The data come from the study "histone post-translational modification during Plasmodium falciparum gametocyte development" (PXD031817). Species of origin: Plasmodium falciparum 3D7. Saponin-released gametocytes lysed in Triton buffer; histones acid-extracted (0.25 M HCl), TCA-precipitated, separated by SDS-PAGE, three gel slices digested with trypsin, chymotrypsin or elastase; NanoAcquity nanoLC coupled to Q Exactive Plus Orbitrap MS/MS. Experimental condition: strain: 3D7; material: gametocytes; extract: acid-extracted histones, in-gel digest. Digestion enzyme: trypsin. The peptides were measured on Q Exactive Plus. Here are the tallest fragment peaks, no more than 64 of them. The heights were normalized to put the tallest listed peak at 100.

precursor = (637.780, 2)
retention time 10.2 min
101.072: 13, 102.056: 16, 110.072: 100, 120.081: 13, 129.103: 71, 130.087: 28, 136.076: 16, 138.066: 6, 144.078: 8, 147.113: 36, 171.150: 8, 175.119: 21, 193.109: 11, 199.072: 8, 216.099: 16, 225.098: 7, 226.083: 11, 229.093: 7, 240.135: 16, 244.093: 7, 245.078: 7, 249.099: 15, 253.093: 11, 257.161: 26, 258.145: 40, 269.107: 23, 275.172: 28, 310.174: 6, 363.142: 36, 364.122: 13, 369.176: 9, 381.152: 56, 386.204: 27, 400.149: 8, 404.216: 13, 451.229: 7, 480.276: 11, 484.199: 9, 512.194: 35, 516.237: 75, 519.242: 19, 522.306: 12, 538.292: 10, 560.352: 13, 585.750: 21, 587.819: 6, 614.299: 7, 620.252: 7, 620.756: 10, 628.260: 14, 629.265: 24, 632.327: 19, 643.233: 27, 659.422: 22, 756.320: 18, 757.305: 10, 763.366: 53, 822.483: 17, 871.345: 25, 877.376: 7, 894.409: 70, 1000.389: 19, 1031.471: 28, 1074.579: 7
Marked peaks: 147.113 -> y1, 275.172 -> y2, 404.216 -> y3, 519.242 -> y4, 632.327 -> y5, 763.366 -> y6, 894.409 -> y7, 1031.471 -> y8, 516.237 -> y8^2, 244.093 -> b2, 381.152 -> b3, 512.194 -> b4, 643.233 -> b5, 756.320 -> b6, 871.345 -> b7, 1000.389 -> b8, 129.103 -> y1-H2O, 130.087 -> y1-NH3, 257.161 -> y2-H2O, 258.145 -> y2-NH3, 386.204 -> y3-H2O, 877.376 -> y7-NH3, 226.083 -> b2-H2O, 363.142 -> b3-H2O, 364.122 -> b3-NH3, 216.099 -> a2, 484.199 -> a4, 629.265 -> precursor-NH3^2, 245.078 -> internal-DE, 269.107 -> internal-HM, 400.149 -> internal-HMM, 101.072 -> Imm-Q, 102.056 -> Imm-E, 110.072 -> Imm-H
First choice: NEHMMIDEQK, high
Molecular formula: C51H83N15O19S2 | Calculated monoisotopic mass: 1273.5431 Da | Matched intensity: 75% | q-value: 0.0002